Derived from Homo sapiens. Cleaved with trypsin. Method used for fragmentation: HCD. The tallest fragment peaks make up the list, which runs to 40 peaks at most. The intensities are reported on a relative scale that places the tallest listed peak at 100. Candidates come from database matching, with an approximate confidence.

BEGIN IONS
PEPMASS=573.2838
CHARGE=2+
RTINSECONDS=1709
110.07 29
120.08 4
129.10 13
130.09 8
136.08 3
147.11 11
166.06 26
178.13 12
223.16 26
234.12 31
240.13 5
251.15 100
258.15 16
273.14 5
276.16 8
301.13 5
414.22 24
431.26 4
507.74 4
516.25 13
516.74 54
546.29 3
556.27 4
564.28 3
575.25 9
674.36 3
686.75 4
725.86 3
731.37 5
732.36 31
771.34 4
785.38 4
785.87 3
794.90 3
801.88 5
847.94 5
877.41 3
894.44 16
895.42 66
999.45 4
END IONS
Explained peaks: 110.07 is H immonium, 129.10 is y(1)-18, 130.09 is y(1)-17, 136.08 is Y immonium, 147.11 is y(1), 223.16 is a(2), 251.15 is b(2), 258.15 is y(2)-18, 273.14 is internal HY-28, 276.16 is y(2), 301.13 is internal HY, 414.22 is b(3), 507.74 is y(9)-18(2+), 516.74 is y(9)(2+), 546.29 is y(5), 564.28 is precursor-18(2+), 732.36 is y(7), 771.34 is b(7), 877.41 is y(8)-18, 895.42 is y(8), 999.45 is b(9)
Interpretation: LHYGENGVQ[Deamidated]K, 65%; LHYGEN[Deamidated]GVQK, 35%
The peaks do not settle the modification site.
Protein: Semenogelin-1 (SEMG1, P04279)